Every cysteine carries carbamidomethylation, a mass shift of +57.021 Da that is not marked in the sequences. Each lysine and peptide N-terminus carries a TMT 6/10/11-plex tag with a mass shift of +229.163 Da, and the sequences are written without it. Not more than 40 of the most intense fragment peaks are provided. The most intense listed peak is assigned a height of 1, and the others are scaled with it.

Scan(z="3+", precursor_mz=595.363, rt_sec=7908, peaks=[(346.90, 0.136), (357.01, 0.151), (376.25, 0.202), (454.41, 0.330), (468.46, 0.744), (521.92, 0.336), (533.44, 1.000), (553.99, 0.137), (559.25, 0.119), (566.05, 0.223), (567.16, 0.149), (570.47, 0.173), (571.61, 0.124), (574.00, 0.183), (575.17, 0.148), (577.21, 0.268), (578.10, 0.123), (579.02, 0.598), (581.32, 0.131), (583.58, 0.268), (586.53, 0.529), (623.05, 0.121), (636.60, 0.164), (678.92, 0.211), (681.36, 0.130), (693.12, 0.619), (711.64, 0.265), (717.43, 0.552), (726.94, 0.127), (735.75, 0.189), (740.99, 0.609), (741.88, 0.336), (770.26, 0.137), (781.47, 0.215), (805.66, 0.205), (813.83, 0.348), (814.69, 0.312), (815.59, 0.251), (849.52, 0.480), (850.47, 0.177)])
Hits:
1. LLRPPEPAPALPGAR, fairly confident, 95%
Modifications: only the fixed ones | Chemical formula: C79[13C]4H139N22[15N]O20 | Calculated monoisotopic mass: 1783.0671 Da | From protein: Threonylcarbamoyl-AMP synthase (Yrdc, Q3U5F4) | Protein positions: 33-47 | Species: Mus musculus | Observed mass: 1783.067 Da | Order not fixed by the main ion series: L1-E6, P7-A8, P9-A10, P12-G13
Annotation:
468.46 → b6(2+)
636.60 → b10(2+)
681.36 → y7
693.12 → b11(2+)
770.26 → b13(2+)
805.66 → b14(2+)
849.52 → y9
850.47 → y9 iso1

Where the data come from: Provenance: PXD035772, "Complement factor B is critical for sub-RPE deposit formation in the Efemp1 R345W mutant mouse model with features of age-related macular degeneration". Taxon: Mus musculus. The proteins were cleaved with trypsin. Which instrument and fragmentation? Orbitrap Fusion Lumos and CID. Fragment masses are of low resolution, good to about 0.5 m/z.